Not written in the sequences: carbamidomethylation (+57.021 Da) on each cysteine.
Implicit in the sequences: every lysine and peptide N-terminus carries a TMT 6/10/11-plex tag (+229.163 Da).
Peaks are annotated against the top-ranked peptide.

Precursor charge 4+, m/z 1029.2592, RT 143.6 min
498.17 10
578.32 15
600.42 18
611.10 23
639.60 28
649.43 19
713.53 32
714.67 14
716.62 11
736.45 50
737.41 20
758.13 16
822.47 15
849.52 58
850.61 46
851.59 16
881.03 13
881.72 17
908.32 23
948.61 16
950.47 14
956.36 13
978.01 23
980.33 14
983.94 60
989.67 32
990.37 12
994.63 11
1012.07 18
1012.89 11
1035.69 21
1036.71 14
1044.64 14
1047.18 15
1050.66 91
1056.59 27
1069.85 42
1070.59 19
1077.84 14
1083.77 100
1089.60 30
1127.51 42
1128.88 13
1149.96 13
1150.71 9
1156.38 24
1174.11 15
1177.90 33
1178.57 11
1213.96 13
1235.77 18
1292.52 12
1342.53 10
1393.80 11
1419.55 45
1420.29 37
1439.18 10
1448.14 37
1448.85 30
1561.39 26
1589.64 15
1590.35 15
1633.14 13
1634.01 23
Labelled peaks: {"y9+": 849.52, "y8+": 736.45, "y28++": 1419.55, "y21++": 1069.85, "y22++": 1127.51, "y29++": 1448.14, "y23++": 1177.90, "b4+": 713.53, "b10++": 639.60, "b28+++": 1056.59, "b9++": 611.10, "y11+": 1035.69, "y8+ M+1": 737.41, "y7+": 649.43, "b3+": 600.42, "y20++": 1012.07, "y10+": 948.61, "y32++": 1589.64, "y6+": 578.32, "y11+ M+1": 1036.71, "b4+ M+1": 714.67, "b15++": 881.03, "y33++ or b29++": 1633.14, "b7+": 994.63, "y15+": 1393.80, "b12++": 716.62, "y26++": 1342.53}
Likeliest peptide: AWLLHSGPEGPGTLDTDDRSEQEGSTLSVISATSSAGR
Conf.: 99%
Modifications: only the fixed ones; Chemical formula: C170[13C]4H278N49[15N]O65; Monoisotopic mass: 4113.0090 Da; Precursor mass error: -0.3 ppm; Share of listed intensity explained: 43%; Cleavages seen: 18 of 37; Organism: Homo sapiens

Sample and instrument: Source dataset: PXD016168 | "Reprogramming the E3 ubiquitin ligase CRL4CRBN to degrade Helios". Species of origin: Homo sapiens. Sample conditions: run type: fraction series; strain: Jurkat; material: cells; health: T-cell acute lymphoblastic leukemia cell line; time: 4 hours; tmt channels: vehicle (DMSO) x3, ALV1 1 µM, ALV2 1 µM; fraction: 12. Proteins were digested with trypsin. Instrument: Orbitrap Fusion Lumos, CID. The fragment scans are low resolution (about ±0.5 m/z).